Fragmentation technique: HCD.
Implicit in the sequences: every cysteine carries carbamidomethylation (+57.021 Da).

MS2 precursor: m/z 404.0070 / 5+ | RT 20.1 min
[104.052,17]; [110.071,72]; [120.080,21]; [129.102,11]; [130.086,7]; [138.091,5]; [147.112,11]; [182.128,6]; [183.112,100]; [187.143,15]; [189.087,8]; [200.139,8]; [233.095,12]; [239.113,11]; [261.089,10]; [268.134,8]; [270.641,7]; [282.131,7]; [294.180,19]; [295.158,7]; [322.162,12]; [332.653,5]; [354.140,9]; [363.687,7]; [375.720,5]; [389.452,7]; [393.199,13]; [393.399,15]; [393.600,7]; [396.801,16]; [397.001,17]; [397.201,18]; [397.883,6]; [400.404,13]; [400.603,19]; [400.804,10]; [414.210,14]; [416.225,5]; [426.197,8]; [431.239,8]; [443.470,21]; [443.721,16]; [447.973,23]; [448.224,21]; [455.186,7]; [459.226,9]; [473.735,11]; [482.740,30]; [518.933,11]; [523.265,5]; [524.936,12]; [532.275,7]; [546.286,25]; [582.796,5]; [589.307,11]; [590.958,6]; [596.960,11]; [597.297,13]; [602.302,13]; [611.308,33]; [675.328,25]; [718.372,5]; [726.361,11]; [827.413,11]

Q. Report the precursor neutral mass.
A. The calculation (m/z − 1.00728) × 5 returns 2014.999 Da.

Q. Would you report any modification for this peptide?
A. None to report.

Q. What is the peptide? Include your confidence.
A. QVSEHTLGTVHTHSAHFK
Confidence in the match: 99%
Also possible: none

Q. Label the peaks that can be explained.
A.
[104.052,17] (none); [110.071,72] (immonium H); [120.080,21] (immonium F); [129.102,11] (y1-H2O); [130.086,7] (y1-NH3); [138.091,5] (none); [147.112,11] (y1); [182.128,6] (none); [183.112,100] (none); [187.143,15] (none); [189.087,8] (none); [200.139,8] (a2); [233.095,12] (none); [239.113,11] (int. HT); [261.089,10] (none); [268.134,8] (none); [270.641,7] (none); [282.131,7] (b5-H2O++); [294.180,19] (y2); [295.158,7] (y5++); [322.162,12] (y8+++); [332.653,5] (b6-H2O++); [354.140,9] (int. SEH); [363.687,7] (y6++); [375.720,5] (none); [389.452,7] (none); [393.199,13] (none); [393.399,15] (none); [393.600,7] (none); [396.801,16] (none); [397.001,17] (none); [397.201,18] (b11+++); [397.883,6] (none); [400.404,13] (precursor-H2O^5); [400.603,19] (precursor-NH3^5); [400.804,10] (precursor-NH3^5 iso1); [414.210,14] (y7++); [416.225,5] (none); [426.197,8] (b4-H2O); [431.239,8] (y3); [443.470,21] (none); [443.721,16] (none); [447.973,23] (none); [448.224,21] (none); [455.186,7] (int. SEHT); [459.226,9] (none); [473.735,11] (y8-H2O++); [482.740,30] (y8++); [518.933,11] (none); [523.265,5] (y9-H2O++); [524.936,12] (y14+++); [532.275,7] (y9++); [546.286,25] (none); [582.796,5] (y10++); [589.307,11] (y5); [590.958,6] (none); [596.960,11] (y16+++); [597.297,13] (y16+++ iso1); [602.302,13] (y11-H2O++); [611.308,33] (y11++); [675.328,25] (none); [718.372,5] (y13++); [726.361,11] (y6); [827.413,11] (y7)

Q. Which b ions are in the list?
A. b11.

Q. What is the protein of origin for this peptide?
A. Amine oxidase [copper-containing] 3 (AOC3, Q16853), residues 510 to 527.

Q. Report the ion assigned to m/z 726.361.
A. The annotation at m/z 726.361 is y6, which stands for the last 6 residues (HSAHFK), charge 1+.